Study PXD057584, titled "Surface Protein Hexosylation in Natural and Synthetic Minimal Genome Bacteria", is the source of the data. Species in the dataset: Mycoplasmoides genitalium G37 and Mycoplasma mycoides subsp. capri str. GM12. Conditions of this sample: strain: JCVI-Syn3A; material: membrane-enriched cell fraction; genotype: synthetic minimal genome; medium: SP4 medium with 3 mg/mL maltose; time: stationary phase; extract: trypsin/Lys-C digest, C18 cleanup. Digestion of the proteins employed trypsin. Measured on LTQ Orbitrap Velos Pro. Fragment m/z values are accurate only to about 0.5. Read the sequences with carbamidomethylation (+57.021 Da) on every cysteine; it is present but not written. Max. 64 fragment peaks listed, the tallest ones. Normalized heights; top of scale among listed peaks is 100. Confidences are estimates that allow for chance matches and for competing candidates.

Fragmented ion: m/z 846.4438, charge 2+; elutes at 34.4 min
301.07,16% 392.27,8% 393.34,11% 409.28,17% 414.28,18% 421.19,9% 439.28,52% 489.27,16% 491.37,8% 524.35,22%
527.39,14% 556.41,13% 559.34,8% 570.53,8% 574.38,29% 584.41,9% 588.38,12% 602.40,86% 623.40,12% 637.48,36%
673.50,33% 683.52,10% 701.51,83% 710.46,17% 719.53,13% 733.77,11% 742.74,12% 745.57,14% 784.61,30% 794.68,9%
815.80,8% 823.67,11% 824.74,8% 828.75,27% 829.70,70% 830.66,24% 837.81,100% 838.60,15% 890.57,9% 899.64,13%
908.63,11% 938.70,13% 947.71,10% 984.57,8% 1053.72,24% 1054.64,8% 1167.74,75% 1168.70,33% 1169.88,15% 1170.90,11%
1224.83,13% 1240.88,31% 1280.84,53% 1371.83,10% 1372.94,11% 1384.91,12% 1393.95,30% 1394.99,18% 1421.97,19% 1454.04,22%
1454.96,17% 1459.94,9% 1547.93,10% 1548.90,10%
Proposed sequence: HTGGVAGNVDITQGLPR (confident)
PTMs: none
Molecular formula: C71H118N24O24
Monoisotopic mass: 1690.8751 Da
Mass error: -1.2 ppm
Intensity explained: 17%
Protein match: DNA-directed RNA polymerase subunit beta' (rpoC, Q6MRX5)
Precursor neutral mass: 1690.873 Da
Annotation: [(570.53, "y5"), (784.61, "y7"), (837.81, "precursor-H2O 2+"), (890.57, "b10-H2O"), (899.64, "y8"), (908.63, "b10"), (1240.88, "y12"), (1454.04, "y15"), (1454.96, "y15 M+1")]